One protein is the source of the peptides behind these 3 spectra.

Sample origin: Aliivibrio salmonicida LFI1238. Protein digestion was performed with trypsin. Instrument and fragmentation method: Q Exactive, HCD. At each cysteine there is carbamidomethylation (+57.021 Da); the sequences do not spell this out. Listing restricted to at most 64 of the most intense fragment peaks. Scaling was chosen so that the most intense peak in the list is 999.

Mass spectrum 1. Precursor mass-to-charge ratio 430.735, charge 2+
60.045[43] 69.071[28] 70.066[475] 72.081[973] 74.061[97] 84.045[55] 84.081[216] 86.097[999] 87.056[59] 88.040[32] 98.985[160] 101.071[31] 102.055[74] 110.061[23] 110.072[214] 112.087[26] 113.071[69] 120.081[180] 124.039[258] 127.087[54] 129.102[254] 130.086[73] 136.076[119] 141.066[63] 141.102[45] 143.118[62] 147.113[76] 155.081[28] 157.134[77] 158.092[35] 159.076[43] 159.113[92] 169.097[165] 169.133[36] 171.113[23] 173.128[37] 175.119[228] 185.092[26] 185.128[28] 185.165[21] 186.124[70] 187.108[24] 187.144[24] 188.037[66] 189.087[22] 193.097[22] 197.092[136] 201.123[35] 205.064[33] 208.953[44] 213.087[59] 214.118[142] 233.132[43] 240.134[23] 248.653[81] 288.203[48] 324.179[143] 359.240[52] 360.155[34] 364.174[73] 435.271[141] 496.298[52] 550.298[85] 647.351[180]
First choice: VNPDFIR
Estimated probability: 99%
Peak identities:
86.097  L/I immonium
72.081  V immonium
70.066  P immonium
175.119  y1
120.081  F immonium
647.351  y5
324.179  y5^2
214.118  b2
435.271  y3
197.092  b2-NH3
550.298  y4
186.124  a2
87.056  N immonium
213.087  PD internal
288.203  y2
158.092  y1-NH3
360.155  PDF internal
88.040  D immonium
185.092  PD-CO internal
112.087  R-NH3 immonium

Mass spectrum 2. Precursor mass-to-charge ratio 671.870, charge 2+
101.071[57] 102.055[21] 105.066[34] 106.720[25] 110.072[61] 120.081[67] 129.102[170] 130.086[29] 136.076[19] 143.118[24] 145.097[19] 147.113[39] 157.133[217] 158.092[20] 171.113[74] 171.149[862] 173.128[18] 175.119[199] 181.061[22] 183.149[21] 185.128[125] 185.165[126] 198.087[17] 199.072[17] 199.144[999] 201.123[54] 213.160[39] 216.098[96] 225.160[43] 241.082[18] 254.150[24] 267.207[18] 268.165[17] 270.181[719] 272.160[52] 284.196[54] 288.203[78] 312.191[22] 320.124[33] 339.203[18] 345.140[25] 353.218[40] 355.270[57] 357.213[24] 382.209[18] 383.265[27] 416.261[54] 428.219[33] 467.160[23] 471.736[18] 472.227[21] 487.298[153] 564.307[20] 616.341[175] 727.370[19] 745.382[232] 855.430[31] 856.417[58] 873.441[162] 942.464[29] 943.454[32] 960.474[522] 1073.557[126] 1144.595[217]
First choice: VVALSQEEAQIR
Estimated probability: 99%
Peak identities:
199.144  b2
171.149  a2
270.181  b3
960.474  y8
745.382  y6
1144.595  y10
157.133  AL-CO internal
175.119  y1
616.341  y5
873.441  y7
487.298  y4
1073.557  y9
185.128  AL internal
216.098  SQ internal
288.203  y2
171.113  VA internal
856.417  y7-NH3
101.071  Q immonium
355.270  a4
201.123  LS internal
284.196  VAL internal
416.261  y3
272.160  ALS internal
428.219  y7-H2O^2
943.454  y8-NH3
855.430  y7-H2O
942.464  y8-H2O
383.265  b4
345.140  SQE internal
143.118  VA-CO internal
254.150  ALS-H2O internal
472.227  y8-NH3^2
102.055  E immonium
158.092  y1-NH3
727.370  y6-H2O
173.128  LS-CO internal
471.736  y8-H2O^2
198.087  SQ-H2O internal

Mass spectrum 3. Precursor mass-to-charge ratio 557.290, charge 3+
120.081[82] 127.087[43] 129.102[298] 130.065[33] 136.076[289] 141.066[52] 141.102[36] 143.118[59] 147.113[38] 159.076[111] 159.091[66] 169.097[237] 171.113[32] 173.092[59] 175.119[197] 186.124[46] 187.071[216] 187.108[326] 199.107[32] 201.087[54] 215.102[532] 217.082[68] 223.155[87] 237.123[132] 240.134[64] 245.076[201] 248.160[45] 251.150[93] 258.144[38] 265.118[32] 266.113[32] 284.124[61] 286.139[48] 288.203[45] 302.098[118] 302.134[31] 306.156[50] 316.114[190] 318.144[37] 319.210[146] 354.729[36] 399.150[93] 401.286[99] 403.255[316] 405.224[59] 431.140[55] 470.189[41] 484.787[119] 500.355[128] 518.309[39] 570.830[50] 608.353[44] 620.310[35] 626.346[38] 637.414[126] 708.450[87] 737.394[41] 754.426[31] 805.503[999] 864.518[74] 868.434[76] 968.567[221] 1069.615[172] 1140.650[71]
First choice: VDADEATYPAHVILR
Estimated probability: 99%
Peak identities:
805.503  y7
215.102  b2
187.108  a2
403.255  y7^2
136.076  Y immonium
169.097  PA internal
968.567  y8
187.071  DA internal
245.076  DE internal
175.119  y1
316.114  ADE internal
1069.615  y9
319.210  y5^2
237.123  TY-CO internal
500.355  y4
637.414  y5
484.787  y8^2
302.098  DAD internal
159.076  DA-CO internal
401.286  y3
708.450  y6
1140.650  y10
217.082  DE-CO internal
284.124  EAT-H2O internal
405.224  PAHV internal
173.092  AT internal
431.140  DADE internal
201.087  EA internal
570.830  y10^2
306.156  PAH internal
286.139  b3
288.203  y2
518.309  PAHVI internal
626.346  y11-H2O^2
258.144  a3
141.102  PA-CO internal
354.729  y6^2
265.118  TY internal
302.134  EAT internal

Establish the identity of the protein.
Metal-dependent carboxypeptidase (VSAL_I1800, B6ENJ5).

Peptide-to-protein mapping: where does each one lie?
VVALSQEEAQIR (131-142), VNPDFIR (339-345), VDADEATYPAHVILR (346-360).

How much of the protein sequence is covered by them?
34 out of 494 residues (7%).